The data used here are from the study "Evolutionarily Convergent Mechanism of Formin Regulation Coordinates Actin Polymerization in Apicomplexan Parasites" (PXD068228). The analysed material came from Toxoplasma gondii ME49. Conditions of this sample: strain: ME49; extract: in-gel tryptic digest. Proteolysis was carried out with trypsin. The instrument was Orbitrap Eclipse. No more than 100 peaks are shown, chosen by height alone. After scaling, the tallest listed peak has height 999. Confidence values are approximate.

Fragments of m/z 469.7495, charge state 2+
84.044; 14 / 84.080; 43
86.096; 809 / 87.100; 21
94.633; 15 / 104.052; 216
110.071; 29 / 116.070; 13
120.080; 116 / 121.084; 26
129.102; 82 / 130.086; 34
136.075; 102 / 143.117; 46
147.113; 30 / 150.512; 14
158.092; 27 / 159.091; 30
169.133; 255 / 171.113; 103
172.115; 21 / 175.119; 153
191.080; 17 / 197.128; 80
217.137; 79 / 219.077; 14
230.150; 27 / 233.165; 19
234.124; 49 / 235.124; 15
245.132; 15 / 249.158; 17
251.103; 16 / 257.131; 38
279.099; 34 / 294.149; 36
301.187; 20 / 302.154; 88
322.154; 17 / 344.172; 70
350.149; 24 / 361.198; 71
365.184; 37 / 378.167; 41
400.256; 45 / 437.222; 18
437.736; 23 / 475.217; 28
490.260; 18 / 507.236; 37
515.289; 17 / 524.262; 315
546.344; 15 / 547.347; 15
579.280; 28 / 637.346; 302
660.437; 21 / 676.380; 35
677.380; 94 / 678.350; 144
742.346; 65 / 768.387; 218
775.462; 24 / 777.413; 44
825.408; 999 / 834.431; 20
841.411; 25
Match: IGMIYWR, probability 99%
Elemental formula: C45H67N11O9S
Calculated monoisotopic mass: 937.4844 Da
Precursor error: +0.1 ppm
Explained intensity: 68%
Cleavages seen: 6 of 6
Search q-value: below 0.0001
Neutral mass: 937.484 Da
Residues whose order the peaks leave open: none
Assigned peaks: 175.119 = y1, 361.198 = y2, 524.262 = y3, 637.346 = y4, 768.387 = y5, 825.408 = y6, 171.113 = b2, 302.154 = b3, 158.092 = y1-NH3, 344.172 = y2-NH3, 507.236 = y3-NH3, 143.117 = a2, 217.137 = int. MI-CO, 245.132 = int. MI, 322.154 = int. YW-CO, 350.149 = int. YW, 86.096 = imm(L/I), 104.052 = imm(M), 136.075 = imm(Y), 159.091 = imm(W), 87.100 = imm(L/I) M+1, 172.115 = b2 M+1